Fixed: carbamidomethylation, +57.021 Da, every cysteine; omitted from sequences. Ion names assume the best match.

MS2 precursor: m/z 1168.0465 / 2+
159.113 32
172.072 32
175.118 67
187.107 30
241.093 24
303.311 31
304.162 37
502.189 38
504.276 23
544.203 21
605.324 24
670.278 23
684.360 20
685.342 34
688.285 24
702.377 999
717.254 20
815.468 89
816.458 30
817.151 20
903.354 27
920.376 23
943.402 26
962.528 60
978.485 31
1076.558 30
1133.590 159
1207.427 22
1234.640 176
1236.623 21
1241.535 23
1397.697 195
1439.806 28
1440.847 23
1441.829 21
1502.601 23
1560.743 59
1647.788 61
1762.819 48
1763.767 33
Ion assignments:
  175.118 y1 +R
  304.162 y2 +E
  504.276 y4 +SL
  605.324 y5 +T
  702.377 y6 +P
  815.468 y7 +I
  962.528 y8 +F
  1076.558 y9 +N
  1133.590 y10 +G
  1234.640 y11 +T
  1397.697 y12 +Y
  1647.788 y14 +SY
  1762.819 y15 +D
  187.107 b2 +SV
  688.285 b7
  684.360 y6-H2O
  685.342 y6-NH3
  670.278 b7-H2O
  920.376 b9-H2O
  1502.601 b14-H2O
  159.113 a2
  172.072 int(NG)
ID: SVNGSQDSYYTGNFIPTSLER
Estimated confidence: 99%
Formula: C101H151N27O37; Monoisotopic mass: 2334.0764 Da; Cleavages seen: 14 of 20; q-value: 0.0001; Order not fixed by the main ion series: S1-V2, N3-Q6, S8-Y9, S18-L19

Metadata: Enzyme: trypsin. The spectra were recorded with HCD fragmentation.